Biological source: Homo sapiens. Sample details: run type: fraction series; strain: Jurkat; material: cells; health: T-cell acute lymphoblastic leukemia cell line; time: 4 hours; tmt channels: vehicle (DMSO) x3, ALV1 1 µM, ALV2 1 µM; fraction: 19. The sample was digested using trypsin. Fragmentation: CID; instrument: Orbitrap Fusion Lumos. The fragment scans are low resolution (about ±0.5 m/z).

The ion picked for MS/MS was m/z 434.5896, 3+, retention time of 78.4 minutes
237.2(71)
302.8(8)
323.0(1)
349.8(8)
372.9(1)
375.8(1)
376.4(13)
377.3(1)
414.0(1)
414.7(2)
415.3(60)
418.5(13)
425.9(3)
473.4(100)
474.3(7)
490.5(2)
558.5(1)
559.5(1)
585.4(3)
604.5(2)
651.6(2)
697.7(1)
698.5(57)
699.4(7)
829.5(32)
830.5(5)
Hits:
1. (+229.16)-EPELMPK(+229.16) (0.90)
Calculated mass: 1300.7467 Da
Mass error: +0.2 ppm
Bond coverage: 4 of 6
Protein: Inner centromere protein (INCENP, Q9NQS7)
Position in protein: 52-58
Neutral mass: 1300.747 Da
Order taken from the database: E1-E3
Marked peaks: 376.4 y1 | 473.4 y2 | 237.2 y2^2 | 604.5 y3 | 302.8 y3^2 | 585.4 b3 | 698.5 b4 | 349.8 b4^2 | 829.5 b5 | 415.3 b5^2 | 377.3 y1 isotope | 474.3 y2 isotope | 699.4 b4 isotope | 830.5 b5 isotope